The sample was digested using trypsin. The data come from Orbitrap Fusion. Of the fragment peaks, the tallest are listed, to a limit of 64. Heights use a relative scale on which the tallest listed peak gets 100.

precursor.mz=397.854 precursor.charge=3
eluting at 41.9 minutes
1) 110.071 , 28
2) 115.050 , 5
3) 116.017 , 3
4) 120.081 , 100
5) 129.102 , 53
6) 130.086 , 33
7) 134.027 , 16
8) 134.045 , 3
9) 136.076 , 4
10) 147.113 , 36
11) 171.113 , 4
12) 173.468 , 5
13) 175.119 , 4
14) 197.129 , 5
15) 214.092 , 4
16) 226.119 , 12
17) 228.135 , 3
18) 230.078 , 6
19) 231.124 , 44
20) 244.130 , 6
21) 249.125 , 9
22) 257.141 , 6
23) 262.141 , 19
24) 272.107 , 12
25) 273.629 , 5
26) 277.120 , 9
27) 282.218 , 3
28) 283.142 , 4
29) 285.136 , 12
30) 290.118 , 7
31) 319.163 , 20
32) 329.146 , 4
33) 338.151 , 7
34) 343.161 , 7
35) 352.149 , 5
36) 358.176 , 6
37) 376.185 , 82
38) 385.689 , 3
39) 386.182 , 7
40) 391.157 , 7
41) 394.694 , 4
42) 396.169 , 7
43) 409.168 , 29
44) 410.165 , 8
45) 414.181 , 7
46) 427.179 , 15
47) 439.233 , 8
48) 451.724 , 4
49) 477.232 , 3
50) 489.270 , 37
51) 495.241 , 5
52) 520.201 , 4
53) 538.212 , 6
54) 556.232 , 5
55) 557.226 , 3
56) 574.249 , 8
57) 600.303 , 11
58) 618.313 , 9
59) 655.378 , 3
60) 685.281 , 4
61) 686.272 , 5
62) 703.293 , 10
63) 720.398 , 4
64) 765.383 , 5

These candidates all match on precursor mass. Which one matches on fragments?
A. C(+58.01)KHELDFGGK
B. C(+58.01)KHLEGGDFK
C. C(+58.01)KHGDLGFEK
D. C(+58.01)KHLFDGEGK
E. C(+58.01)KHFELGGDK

C(+58.01)KHFELGGDK, listed as E.

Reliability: 99%
Annotation:
mz,ion
110.071,immonium H
115.050,internal GG
120.081,immonium F
129.102,y1-H2O+
130.086,y1-NH3+
134.027,a1+
147.113,y1+
171.113,internal LG
214.092,b3++
228.135,internal LGG
230.078,internal GGD
244.130,y2-H2O+
249.125,internal FE-CO
257.141,internal HF-CO
262.141,y2+
272.107,b2-H2O+
277.120,internal FE
285.136,internal HF
290.118,b2+
319.163,y3+
343.161,internal LGGD
352.149,b5++
358.176,y4-H2O+
376.185,y4+
396.169,internal HFE-H2O
409.168,b3-H2O+
414.181,internal HFE
427.179,b3+
451.724,y8++
489.270,y5+
556.232,b4-H2O+
557.226,b4-NH3+
574.249,b4+
600.303,y6-H2O+
618.313,y6+
685.281,b5-H2O+
703.293,b5+
765.383,y7+